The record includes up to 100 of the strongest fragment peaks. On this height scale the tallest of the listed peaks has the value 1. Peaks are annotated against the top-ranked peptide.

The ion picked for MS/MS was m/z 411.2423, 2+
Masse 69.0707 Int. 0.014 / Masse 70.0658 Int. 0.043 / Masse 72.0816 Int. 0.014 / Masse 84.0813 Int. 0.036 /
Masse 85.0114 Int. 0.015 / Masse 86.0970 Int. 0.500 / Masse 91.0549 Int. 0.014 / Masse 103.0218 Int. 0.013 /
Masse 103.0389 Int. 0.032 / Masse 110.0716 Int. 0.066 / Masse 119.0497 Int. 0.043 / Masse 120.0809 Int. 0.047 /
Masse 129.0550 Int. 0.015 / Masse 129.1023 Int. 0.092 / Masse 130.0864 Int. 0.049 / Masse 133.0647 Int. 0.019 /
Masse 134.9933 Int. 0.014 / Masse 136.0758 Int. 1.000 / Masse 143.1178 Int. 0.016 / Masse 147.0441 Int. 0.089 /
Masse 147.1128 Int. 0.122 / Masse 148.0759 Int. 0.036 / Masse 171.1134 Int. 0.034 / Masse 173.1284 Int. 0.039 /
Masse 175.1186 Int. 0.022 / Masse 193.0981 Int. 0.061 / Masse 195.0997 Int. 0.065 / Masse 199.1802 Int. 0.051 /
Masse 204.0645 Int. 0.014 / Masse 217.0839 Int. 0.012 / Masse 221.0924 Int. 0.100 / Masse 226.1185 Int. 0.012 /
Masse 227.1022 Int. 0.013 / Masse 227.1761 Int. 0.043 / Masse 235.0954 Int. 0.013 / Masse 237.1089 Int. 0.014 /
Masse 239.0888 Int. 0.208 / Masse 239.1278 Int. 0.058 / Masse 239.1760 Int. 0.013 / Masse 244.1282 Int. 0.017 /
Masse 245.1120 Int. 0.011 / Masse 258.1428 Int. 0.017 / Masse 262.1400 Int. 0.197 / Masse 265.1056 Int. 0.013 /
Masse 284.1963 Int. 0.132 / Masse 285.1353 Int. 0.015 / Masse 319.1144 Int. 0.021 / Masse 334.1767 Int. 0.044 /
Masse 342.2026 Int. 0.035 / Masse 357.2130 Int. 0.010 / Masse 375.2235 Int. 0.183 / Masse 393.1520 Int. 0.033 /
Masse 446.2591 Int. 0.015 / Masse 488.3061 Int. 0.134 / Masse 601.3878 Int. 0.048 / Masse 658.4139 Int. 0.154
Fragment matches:
- 84.0813: K-NH3 immonium
- 86.0970: L/I immonium
- 129.1023: y1-H2O
- 130.0864: y1-NH3
- 136.0758: Y immonium
- 143.1178: int. GI-CO
- 147.1128: y1
- 171.1134: int. GI
- 193.0981: a2
- 199.1802: int. II-CO
- 221.0924: b2
- 227.1761: int. II
- 244.1282: y2-H2O
- 245.1120: y2-NH3
- 262.1400: y2
- 284.1963: int. GII
- 334.1767: b3
- 342.2026: int. ILD
- 357.2130: y3-H2O
- 375.2235: y3
- 488.3061: y4
- 601.3878: y5
- 658.4139: y6
Candidates, best first:
1. YGIILDK, probability 0.99
Molecular formula: C39H64N8O11
Theoretical neutral mass: 820.4695 Da
Error: +0.7 ppm
Cleavages seen: 6 of 6
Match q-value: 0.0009
Protein: Alanine--tRNA ligase, mitochondrial (ALA1, P40825)
Species: Saccharomyces cerevisiae
Neutral mass: 820.470 Da

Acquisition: The study covers Chlamydomonas reinhardtii and Saccharomyces cerevisiae. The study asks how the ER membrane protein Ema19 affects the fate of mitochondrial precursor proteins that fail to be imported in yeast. Conditions of this sample: material: cell lysate; medium: full medium with 2% glucose; extract: GFP-Trap co-immunoprecipitation, on-bead tryptic digest. Enzyme: trypsin. The measurements were made on Q Exactive HF. Peaks come from MaxQuant's processed lists, in which most multiply charged fragments are given as 1+.